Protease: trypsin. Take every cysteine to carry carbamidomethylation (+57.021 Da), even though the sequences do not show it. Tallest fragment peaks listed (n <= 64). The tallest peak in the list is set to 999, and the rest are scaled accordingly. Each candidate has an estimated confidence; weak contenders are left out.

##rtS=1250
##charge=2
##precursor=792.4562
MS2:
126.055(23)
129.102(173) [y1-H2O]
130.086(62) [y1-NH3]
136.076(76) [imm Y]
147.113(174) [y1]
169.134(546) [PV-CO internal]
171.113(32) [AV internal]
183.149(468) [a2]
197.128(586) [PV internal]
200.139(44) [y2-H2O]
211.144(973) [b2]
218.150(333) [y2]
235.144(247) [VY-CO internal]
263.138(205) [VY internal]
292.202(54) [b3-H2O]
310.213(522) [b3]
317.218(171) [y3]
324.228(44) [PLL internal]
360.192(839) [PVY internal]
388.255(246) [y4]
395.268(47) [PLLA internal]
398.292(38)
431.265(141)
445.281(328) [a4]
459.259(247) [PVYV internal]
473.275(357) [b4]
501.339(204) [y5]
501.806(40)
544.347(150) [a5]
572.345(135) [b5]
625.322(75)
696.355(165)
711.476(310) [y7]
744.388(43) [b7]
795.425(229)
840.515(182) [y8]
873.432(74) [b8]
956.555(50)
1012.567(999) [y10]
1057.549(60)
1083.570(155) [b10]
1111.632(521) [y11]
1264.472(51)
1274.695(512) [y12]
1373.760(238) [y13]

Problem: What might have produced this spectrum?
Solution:
1. LPVYVGDEPLLAVAK - very high

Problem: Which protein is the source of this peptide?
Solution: Cell shape-determining protein MreB (mreB, A0A2A6WC03, Helicobacter pylori), residues 314 to 328.

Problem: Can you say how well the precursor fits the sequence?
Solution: Error in ppm: +0.5 (calculated m/z 792.4558).

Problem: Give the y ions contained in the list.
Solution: y1, y2, y3, y4, y5, y7, y8, y10, y11, y12 and y13.

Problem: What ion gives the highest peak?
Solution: At m/z 1012.567: y10, corresponding to the last 10 residues (GDEPLLAVAK), charge 1+.